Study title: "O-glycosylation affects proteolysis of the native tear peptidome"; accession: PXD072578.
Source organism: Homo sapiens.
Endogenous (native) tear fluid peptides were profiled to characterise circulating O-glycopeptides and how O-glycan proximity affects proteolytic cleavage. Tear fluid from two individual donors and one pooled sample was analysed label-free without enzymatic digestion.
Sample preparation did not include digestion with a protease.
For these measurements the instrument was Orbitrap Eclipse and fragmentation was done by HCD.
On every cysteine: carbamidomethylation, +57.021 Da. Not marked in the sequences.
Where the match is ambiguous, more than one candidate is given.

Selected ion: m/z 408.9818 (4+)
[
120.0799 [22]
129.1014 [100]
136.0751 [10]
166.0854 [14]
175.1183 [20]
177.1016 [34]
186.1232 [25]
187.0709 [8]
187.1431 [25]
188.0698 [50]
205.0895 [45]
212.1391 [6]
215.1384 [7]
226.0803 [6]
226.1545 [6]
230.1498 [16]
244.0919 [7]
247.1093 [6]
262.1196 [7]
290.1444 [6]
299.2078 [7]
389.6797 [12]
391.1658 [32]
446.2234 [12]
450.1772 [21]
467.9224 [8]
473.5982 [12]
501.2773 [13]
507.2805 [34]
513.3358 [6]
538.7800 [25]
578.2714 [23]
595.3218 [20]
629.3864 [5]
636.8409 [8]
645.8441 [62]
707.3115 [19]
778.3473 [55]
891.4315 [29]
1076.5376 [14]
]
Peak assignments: 175.12 is y1 +R | 290.14 is y2 +D | 450.18 is y3 +C | 578.27 is y4 +K | 707.31 is y5 +E | 778.35 is y6 +A | 389.68 is y6(2+) | 891.43 is y7 +I | 446.22 is y7(2+) | 1076.54 is y9 +GK | 538.78 is y9(2+) | 595.32 is y10(2+) +L | 645.84 is y11(2+) +T | 473.60 is y12(3+) +K | 507.28 is y13(3+) +T | 215.14 is b2 +IT | 636.84 is y11-H2O(2+) | 187.14 is a2 | 186.12 is GK internal | 212.14 is TK-H2O internal | 230.15 is TK internal | 299.21 is LGK internal
Candidate peptides: {"ITKTLGKIAEKCDR": "almost certain"}
Modifications: only the fixed ones
Elemental formula: C69H125N21O22S
Share of listed intensity explained: 55%
Bond coverage: 12 of 13
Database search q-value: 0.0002
Protein match: Secretoglobin family 1D member 1 (SCGB1D1, O95968)
Protein's organism: Homo sapiens
Neutral mass: 1631.898 Da
Order taken from the database: G6-K7